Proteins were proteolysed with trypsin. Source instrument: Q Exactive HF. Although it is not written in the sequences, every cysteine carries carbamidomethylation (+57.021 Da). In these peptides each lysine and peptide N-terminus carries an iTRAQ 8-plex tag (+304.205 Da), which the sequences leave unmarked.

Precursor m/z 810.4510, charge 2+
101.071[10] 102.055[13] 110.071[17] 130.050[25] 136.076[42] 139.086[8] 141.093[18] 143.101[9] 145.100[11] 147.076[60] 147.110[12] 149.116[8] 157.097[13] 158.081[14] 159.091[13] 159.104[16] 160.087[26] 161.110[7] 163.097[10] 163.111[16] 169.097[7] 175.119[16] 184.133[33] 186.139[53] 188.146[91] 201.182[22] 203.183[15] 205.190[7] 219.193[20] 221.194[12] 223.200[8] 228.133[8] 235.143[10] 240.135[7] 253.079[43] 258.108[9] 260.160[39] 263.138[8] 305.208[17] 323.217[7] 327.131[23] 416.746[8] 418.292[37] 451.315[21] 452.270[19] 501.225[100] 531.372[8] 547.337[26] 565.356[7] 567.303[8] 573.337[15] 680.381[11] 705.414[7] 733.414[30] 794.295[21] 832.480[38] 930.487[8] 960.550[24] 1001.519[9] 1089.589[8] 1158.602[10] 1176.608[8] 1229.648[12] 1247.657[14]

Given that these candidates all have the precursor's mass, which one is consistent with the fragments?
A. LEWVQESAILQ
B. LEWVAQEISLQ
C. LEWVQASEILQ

Which one? A, LEWVQESAILQ. A count of matched b and y ions gives 10 for A, 6 for B and 8 for C.

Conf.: confident
Explained peaks: imm. Q = 101.071, imm. E = 102.055, y1-NH3 = 130.050, y1 = 147.076, imm. W = 159.091, y2 = 260.160, b1 = 418.292, b2 = 547.337, a3 = 705.414, b3 = 733.414, b4 = 832.480, b5 = 960.550, b6 = 1089.589, b7-H2O = 1158.602, b7 = 1176.608, b8-H2O = 1229.648, b8 = 1247.657